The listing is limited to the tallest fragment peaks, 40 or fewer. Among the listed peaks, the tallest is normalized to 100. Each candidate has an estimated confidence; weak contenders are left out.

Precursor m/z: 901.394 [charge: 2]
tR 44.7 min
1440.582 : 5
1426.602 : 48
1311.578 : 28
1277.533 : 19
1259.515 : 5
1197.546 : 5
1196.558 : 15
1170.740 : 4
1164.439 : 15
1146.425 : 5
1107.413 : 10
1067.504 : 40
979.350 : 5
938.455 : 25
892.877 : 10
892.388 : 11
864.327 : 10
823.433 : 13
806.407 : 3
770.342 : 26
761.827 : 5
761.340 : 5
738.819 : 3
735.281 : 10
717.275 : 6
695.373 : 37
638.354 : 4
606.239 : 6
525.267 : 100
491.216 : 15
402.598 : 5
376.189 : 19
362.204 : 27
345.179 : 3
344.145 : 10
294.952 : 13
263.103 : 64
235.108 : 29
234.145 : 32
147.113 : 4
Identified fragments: y1 (147.113); y2 (234.145); y3 (362.204); y4 (525.267); y5 (638.354); y6 (695.373); y7 (823.433); y8 (938.455); y9 (1067.504); y10 (1196.558); y11 (1311.578); y12 (1426.602); y13++ (770.342); b2 (263.103); b3 (376.189); b4 (491.216); b5 (606.239); b6 (735.281); b7 (864.327); b8 (979.350); b9 (1107.413); b10 (1164.439); b11 (1277.533); b12 (1440.582); y3-NH3 (345.179); y7-NH3 (806.407); y13-H2O++ (761.340); y13-NH3++ (761.827); b6-H2O (717.275); b10-H2O (1146.425); b11-H2O (1259.515); a2 (235.108); parent-H2O++ (892.388); parent-NH3++ (892.877); int. LDD (344.145)
Hits:
  DFLDDEEDQGIYQSK (confidence 99%)
Modified residues: none; Source protein: DNA replication licensing factor MCM3 (MCM3, P25205); Residues: 21-35

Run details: Origin (species): Homo sapiens. Fragmentation type: HCD.